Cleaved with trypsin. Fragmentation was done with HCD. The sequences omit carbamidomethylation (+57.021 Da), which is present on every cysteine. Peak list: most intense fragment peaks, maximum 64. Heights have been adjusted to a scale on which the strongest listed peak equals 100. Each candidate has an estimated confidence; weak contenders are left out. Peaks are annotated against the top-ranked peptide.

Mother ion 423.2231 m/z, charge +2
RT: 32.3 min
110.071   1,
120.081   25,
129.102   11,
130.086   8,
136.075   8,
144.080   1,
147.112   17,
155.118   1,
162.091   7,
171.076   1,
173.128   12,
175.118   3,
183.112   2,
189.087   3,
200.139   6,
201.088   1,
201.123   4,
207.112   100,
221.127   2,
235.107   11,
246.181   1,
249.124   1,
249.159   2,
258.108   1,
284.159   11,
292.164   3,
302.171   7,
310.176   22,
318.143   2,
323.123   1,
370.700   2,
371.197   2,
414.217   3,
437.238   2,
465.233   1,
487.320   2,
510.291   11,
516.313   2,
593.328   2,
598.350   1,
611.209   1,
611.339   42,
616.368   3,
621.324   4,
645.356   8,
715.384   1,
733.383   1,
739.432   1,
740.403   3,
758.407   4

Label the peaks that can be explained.
147.112	y1
310.176	y2
510.291	y4
611.339	y5
758.407	y6
235.107	b2
129.102	y1-H2O
130.086	y1-NH3
292.164	y2-H2O
593.328	y5-H2O
740.403	y6-H2O
370.700	y6-H2O^2
371.197	y6-NH3^2
318.143	b3-H2O
207.112	a2
414.217	precursor-H2O^2
171.076	TS-H2O internal
173.128	SL-CO internal
183.112	SL-H2O internal
189.087	TS internal
201.123	SL internal
221.127	FT-CO internal
249.124	FT internal
284.159	TSL-H2O internal
302.171	TSL internal
465.233	TSLY internal
120.081	Imm-F
136.075	Imm-Y

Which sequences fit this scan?
* SFTSLYK [almost certain]

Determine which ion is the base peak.
Peak m/z 207.112 -> a2: the first 2 residues (SF), charge 1+, minus CO.

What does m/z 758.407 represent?
Identity of m/z 758.407: y6 - the last 6 residues (FTSLYK), charge 1+.

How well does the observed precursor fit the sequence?
Theory gives m/z 423.2238; the error is then -1.7 ppm.